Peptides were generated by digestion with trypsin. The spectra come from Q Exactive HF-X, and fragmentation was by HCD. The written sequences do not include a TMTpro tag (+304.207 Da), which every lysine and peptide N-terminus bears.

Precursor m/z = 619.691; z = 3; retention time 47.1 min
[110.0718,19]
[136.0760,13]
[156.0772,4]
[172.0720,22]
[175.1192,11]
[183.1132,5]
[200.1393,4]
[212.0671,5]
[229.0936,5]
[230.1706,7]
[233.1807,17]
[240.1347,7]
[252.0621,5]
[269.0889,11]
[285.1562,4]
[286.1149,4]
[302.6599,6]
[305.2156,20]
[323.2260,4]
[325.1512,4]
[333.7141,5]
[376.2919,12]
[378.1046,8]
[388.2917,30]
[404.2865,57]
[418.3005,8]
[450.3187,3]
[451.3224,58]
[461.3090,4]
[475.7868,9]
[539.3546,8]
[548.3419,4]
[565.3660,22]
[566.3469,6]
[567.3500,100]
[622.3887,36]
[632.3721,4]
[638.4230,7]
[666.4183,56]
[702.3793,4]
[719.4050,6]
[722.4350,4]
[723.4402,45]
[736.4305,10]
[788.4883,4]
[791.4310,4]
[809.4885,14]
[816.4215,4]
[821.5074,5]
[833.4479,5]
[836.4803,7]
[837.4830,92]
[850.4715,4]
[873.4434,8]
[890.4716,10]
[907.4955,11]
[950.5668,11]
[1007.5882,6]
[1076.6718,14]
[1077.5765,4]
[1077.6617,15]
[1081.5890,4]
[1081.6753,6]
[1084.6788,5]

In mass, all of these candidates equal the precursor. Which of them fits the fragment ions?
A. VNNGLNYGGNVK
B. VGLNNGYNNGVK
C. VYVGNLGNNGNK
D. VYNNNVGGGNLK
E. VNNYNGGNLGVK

C = VYVGNLGNNGNK. Looking at matched b and y ions, we get 3 for A, 3 for B, 13 for C, 3 for D and 3 for E.

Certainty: 99%
Ion assignments:
- 451.3224: y1+
- 565.3660: y2+
- 622.3887: y3+
- 736.4305: y4+
- 850.4715: y5+
- 907.4955: y6+
- 404.2865: b1+
- 567.3500: b2+
- 666.4183: b3+
- 723.4402: b4+
- 837.4830: b5+
- 950.5668: b6+
- 1007.5882: b7+
- 548.3419: y2-NH3+
- 719.4050: y4-NH3+
- 833.4479: y5-NH3+
- 890.4716: y6-NH3+
- 376.2919: a1+
- 539.3546: a2+
- 638.4230: a3+
- 809.4885: a5+
- 172.0720: int GN
- 229.0936: int NN
- 285.1562: int GNL
- 286.1149: int GNN
- 136.0760: immonium Y
- 305.2156: tag ion